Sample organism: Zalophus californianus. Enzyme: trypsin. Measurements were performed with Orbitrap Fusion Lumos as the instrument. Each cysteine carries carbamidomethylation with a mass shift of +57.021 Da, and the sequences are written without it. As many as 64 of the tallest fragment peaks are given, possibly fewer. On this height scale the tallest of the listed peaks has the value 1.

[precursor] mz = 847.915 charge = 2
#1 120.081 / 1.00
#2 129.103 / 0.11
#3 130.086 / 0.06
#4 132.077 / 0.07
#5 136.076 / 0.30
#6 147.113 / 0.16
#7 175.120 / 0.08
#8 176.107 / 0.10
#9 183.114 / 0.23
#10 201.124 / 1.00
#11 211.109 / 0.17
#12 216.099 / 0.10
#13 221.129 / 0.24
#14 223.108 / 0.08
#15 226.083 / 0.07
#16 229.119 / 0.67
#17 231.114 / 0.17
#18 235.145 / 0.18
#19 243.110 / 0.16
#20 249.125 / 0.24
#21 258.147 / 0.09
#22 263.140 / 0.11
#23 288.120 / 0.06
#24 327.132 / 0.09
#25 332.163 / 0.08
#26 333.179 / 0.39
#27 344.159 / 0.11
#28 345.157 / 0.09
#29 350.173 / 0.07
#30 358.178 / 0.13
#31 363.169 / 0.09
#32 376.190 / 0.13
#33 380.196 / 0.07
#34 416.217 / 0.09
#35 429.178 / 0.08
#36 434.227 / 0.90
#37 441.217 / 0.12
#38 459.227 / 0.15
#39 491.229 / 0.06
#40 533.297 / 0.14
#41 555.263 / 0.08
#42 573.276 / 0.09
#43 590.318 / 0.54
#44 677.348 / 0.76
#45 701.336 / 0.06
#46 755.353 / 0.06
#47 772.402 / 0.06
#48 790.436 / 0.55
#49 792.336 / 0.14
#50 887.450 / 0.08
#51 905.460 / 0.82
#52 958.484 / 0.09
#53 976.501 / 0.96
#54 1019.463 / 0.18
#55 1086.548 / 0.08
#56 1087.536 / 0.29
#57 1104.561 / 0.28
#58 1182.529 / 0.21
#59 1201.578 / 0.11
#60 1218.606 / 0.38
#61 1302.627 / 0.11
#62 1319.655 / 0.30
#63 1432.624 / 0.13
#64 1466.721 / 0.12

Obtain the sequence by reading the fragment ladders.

The precursor, m/z 847.915 with charge state 2+, has neutral mass 1693.815 Da.

Stepping through the y ions from the C-terminus, beginning from water plus a proton (19.018):
y1 147.113: +128.095 = K
y ion 333.179: +186.066 = a gap, perhaps W, or A + D, or E + G
y ion 434.227: +101.048 = T
y ion 533.297: +99.070 = V
y ion 590.318: +57.021 = G
y ion 677.348: +87.030 = S
y ion 790.436: +113.088 = L/I
y ion 905.460: +115.024 = D
y ion 976.501: +71.041 = A
y ion 1104.561: +128.060 = Q
y ion 1218.606: +114.045 = N
y ion 1319.655: +101.049 = T
y ion 1466.721: +147.066 = F
Subtract the last y ion from the whole peptide (MH+): 228.10 = a gap, perhaps D + L/I, or E + V, or M + P, or N + N

b-ion series, N-terminus onward, starting at 1.007 (a proton):
b2 229.119: +228.112 = a gap, perhaps D + L/I, or E + V, or M + P
b3 376.190: +147.071 = F

So far the sequence reads [228.112 Da]FTNQADLSGVT[186.066 Da]K, with masses in place of the unread parts. Any L could be I.

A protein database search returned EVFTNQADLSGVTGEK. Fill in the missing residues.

EV accounts for the 228.112 gap (calc. 228.111).
GE accounts for the 186.066 gap (calc. 186.064).
Whole peptide: calculated 1693.816 Da, measured 1693.815.

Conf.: confident
Peak labels: {"120.081": "F immonium", "129.103": "y1-18", "130.086": "y1-17", "147.113": "y1", "201.124": "a2", "211.109": "b2-18", "216.099": "internal TN", "221.129": "internal FT-28", "229.119": "b2", "231.114": "internal FT-18", "243.110": "internal NQ", "249.125": "internal FT", "258.147": "y2-18", "288.120": "internal TGE", "333.179": "y3", "344.159": "internal TNQ", "345.157": "internal FTN-18", "358.178": "b3-18", "363.169": "internal FTN", "376.190": "b3", "416.217": "y4-18", "429.178": "internal NQAD", "434.227": "y4", "459.227": "b4-18", "491.229": "internal FTNQ", "533.297": "y5", "573.276": "b5-18", "590.318": "y6", "677.348": "y7", "701.336": "b6-18", "790.436": "y8", "887.450": "y9-18", "905.460": "y9", "958.484": "y10-18", "976.501": "y10", "1086.548": "y11-18", "1087.536": "y11-17", "1104.561": "y11", "1201.578": "y12-17", "1218.606": "y12", "1302.627": "y13-17", "1319.655": "y13", "1466.721": "y14"}
Looks chimeric with: VYSYYNLDENCVR, charge 2, m/z 847.88; its peaks: y1 175.120, b2 263.140, b3 350.173, y6 792.336, y8 1019.463, y9 1182.529, y11 1432.624